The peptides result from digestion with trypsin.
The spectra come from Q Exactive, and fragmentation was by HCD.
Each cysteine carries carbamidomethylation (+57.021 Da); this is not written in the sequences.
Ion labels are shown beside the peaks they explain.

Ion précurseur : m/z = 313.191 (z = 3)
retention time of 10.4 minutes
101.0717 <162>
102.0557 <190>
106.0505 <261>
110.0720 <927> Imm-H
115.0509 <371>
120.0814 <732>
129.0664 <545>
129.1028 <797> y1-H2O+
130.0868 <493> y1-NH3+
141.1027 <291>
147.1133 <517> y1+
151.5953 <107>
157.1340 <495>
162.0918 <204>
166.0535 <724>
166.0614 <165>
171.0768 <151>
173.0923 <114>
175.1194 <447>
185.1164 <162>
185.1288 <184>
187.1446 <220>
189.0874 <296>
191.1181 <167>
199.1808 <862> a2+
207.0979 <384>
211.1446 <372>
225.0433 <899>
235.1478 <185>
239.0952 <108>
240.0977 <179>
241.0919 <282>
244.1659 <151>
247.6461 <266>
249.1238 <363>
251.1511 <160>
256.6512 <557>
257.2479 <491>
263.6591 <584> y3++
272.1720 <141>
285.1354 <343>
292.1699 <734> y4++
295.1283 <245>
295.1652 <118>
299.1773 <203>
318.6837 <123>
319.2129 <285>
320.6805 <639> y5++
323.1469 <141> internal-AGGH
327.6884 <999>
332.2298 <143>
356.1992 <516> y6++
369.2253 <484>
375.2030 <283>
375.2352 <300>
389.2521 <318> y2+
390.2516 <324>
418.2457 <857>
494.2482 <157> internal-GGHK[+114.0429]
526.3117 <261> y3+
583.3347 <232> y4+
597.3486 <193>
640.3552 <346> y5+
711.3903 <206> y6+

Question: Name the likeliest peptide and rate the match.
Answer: LLAGGHK[+114.0429]K
Confidence: firm, 99%